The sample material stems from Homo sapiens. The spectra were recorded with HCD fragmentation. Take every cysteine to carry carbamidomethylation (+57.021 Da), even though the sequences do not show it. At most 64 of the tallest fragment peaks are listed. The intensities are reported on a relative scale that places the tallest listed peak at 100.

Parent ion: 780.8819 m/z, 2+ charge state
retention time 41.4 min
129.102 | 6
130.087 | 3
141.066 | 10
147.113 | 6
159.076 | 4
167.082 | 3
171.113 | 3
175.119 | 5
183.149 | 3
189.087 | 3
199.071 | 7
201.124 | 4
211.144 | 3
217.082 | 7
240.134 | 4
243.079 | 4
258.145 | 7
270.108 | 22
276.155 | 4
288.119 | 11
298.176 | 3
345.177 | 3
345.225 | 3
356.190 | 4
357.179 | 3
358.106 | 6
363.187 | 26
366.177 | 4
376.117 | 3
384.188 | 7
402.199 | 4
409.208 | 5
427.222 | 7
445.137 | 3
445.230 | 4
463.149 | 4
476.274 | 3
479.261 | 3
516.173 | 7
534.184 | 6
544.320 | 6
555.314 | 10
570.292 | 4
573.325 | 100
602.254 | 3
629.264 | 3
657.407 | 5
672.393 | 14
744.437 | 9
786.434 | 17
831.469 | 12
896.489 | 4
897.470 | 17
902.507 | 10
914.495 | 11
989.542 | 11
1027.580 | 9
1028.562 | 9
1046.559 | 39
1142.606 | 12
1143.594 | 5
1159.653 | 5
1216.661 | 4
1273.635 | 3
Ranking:
1) ASEMDIQNVPLSEK (99%)
PTMs: none | Monoisotopic mass: 1559.7501 Da | Mass error: -0.6 ppm | Intensity explained: 68% | Backbone bonds with an ion: 12 of 13 | From protein: Protein Mis18-beta (OIP5, O43482) | Protein positions: 182-195 | Organism: Homo sapiens | Order not fixed by the main ion series: A1-S2
Annotated peaks: {"y1": 147.11, "y2": 276.16, "y3": 363.19, "y4": 476.27, "y5": 573.33, "y6": 672.39, "y7": 786.43, "y8": 914.50, "y9": 1027.58, "y10": 1142.61, "y11": 1273.64, "b2": 159.08, "b3": 288.12, "b5": 534.18, "y1-H2O": 129.10, "y1-NH3": 130.09, "y2-H2O": 258.15, "y3-H2O": 345.18, "y5-H2O": 555.31, "y8-H2O": 896.49, "y8-NH3": 897.47, "b2-H2O": 141.07, "b3-H2O": 270.11, "b5-H2O": 516.17, "b6-H2O": 629.26, "int(PL-CO)": 183.15, "int(SE-CO)": 189.09, "int(SE-H2O)": 199.07, "int(LS)": 201.12, "int(PL)": 211.14, "int(SE)": 217.08, "int(PLS)": 298.18, "int(DIQ)": 357.18, "int(EMD-H2O)": 358.11, "int(EMD)": 376.12, "int(PLSE)": 427.22, "int(SEMD)": 463.15}